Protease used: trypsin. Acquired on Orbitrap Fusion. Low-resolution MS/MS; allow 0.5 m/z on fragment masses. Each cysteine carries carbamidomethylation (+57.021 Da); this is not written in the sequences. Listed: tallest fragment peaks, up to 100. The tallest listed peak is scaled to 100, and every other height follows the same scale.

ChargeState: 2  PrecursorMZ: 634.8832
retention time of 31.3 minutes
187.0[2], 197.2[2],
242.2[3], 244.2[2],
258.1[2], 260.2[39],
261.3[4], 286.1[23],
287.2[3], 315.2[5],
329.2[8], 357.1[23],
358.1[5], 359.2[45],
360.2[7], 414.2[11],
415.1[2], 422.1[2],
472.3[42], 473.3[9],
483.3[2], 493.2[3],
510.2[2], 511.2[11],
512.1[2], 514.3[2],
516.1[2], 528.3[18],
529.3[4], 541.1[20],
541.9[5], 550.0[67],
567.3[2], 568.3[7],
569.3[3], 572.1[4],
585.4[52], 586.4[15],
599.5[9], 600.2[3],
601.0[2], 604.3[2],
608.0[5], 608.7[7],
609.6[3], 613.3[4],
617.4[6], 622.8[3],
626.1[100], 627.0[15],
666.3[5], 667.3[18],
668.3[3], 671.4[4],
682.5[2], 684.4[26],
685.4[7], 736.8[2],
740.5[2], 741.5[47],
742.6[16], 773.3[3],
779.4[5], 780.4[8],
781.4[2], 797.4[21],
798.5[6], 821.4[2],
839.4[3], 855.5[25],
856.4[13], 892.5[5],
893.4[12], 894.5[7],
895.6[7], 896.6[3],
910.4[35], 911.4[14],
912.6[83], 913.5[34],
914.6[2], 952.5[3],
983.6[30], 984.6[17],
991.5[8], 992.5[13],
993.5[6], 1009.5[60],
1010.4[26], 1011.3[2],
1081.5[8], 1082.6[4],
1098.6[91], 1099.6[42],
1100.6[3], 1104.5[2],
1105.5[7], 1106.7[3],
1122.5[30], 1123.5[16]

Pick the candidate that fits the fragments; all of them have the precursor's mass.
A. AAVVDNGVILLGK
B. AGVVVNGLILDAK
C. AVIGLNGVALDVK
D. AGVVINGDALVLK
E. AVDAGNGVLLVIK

Candidate E: AVDAGNGVLLVIK. In terms of matched b and y ions, the counts are 7 for A, 3 for B, 6 for C, 10 for D and 20 for E.

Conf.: 99%
Ion assignments:
ion	m/z
y2-H2O	242.2
a3	258.1
y2	260.2
b3	286.1
a4	329.2
b4	357.1
b4 iso1	358.1
y3	359.2
y3 iso1	360.2
b5	414.2
b5 iso1	415.1
y4	472.3
y4 iso1	473.3
b6-H2O	510.2
b6-NH3	511.2
b6-NH3 iso1	512.1
b6	528.3
b6 iso1	529.3
y11++	550.0
y5	585.4
y5 iso1	586.4
y12++	599.5
p-H2O++	626.1
b8-H2O	666.3
b8-NH3	667.3
b8-NH3 iso1	668.3
y6	684.4
y6 iso1	685.4
y7	741.5
y7 iso1	742.6
b9-H2O	779.4
b9-NH3	780.4
b9-NH3 iso1	781.4
b9	797.4
b9 iso1	798.5
y8	855.5
y8 iso1	856.4
b10-H2O	892.5
b10-NH3	893.4
b10-NH3 iso1	894.5
b10	910.4
b10 iso1	911.4
y9	912.6
y9 iso1	913.5
y10	983.6
y10 iso1	984.6
b11-H2O	991.5
b11-NH3	992.5
b11-NH3 iso1	993.5
b11	1009.5
b11 iso1	1010.4
y11	1098.6
y11 iso1	1099.6
b12-H2O	1104.5
b12-NH3	1105.5
b12-NH3 iso1	1106.7
b12	1122.5
b12 iso1	1123.5